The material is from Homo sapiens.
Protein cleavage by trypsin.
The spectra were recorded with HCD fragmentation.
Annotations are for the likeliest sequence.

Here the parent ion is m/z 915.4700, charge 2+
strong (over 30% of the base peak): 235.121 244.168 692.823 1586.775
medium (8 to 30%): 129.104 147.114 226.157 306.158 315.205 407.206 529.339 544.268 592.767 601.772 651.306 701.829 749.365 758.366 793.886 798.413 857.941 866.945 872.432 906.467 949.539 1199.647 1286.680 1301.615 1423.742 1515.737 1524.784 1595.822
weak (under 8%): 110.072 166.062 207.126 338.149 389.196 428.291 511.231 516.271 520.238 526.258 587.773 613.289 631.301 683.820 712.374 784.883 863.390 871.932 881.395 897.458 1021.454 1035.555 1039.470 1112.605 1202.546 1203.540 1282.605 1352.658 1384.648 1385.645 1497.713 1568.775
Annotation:
ion	m/z
immonium H	110.072
y1-18	129.104
y1	147.114
a2	207.126
y2-18	226.157
b2	235.121
y2	244.168
b3	306.158
y3	315.205
b4-18	389.196
b4	407.206
y4	428.291
b10-18^2	511.231
a5	516.271
b10^2	520.238
b5-18	526.258
y5	529.339
b5	544.268
b11-18^2	592.767
b11^2	601.772
b6-18	613.289
b6	631.301
b12^2	651.306
b13-18^2	692.823
b13^2	701.829
y13^2	712.374
b14-18^2	749.365
b14^2	758.366
b15-18^2	784.883
b15^2	793.886
y15^2	798.413
y16-18^2	857.941
b8-18	863.390
y16^2	866.945
b8	881.395
p-18^2	906.467
y9	949.539
b10-18	1021.454
b10	1039.470
y10	1112.605
y11	1199.647
b11	1202.546
b11 isotope	1203.540
y12	1286.680
b12	1301.615
b13-18	1384.648
b13-18 isotope	1385.645
y13	1423.742
b14-18	1497.713
b14	1515.737
y14	1524.784
b15-18	1568.775
b15	1586.775
y15	1595.822
Candidate: PHATHSSYGTYVTLAPK (prob. 99%)
Modifications: none
Elemental formula: C83H124N22O25
Monoisotopic mass: 1828.9108 Da
Error: +8.0 ppm
Intensity explained: 92%
From protein: Regulator of G-protein signaling 3 (RGS3, P49796)
Protein positions: 533-549
Organism: Homo sapiens
Measured neutral mass: 1828.925 Da
Order taken from the database: G9-T10